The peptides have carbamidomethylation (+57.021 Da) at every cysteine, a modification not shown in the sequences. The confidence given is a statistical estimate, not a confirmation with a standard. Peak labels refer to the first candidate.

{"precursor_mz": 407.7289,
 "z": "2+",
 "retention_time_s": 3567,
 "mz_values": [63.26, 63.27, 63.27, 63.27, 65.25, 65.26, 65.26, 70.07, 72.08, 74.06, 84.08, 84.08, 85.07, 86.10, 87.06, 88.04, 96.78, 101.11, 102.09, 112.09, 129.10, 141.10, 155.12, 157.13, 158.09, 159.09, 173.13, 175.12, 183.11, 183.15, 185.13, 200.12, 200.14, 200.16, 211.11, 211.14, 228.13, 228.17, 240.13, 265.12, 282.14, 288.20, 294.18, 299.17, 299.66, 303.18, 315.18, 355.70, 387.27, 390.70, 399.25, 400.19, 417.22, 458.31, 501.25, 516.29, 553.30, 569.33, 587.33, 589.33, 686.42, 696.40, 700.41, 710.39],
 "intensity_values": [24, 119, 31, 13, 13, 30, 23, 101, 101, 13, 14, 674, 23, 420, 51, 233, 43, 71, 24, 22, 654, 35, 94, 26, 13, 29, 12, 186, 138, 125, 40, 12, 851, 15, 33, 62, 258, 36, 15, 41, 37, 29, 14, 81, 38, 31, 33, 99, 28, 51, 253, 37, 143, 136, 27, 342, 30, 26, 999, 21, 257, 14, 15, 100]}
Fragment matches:
175.12,y1
303.18,y2
417.22,y3
516.29,y4
587.33,y5
700.41,y6
228.13,b2
299.17,b3
158.09,y1-17
400.19,y3-17
211.11,b2-17
282.14,b3-17
87.06,a1
200.14,a2
157.13,internal-LA-28
185.13,internal-LA
72.08,imm(V)
86.10,imm(L/I)
112.09,imm(R-17)
Sequences that fit:
#1 NLAVNQR: 0.99
Molecular formula: C33H59N13O11
Calculated mass: 813.4457 Da
Matched intensity: 49%
Bond coverage: 6 of 6
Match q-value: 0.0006
Observed mass: 813.443 Da

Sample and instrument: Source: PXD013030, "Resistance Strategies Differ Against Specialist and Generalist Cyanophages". Cleaved with trypsin. For these measurements the instrument was Q Exactive and fragmentation was done by HCD.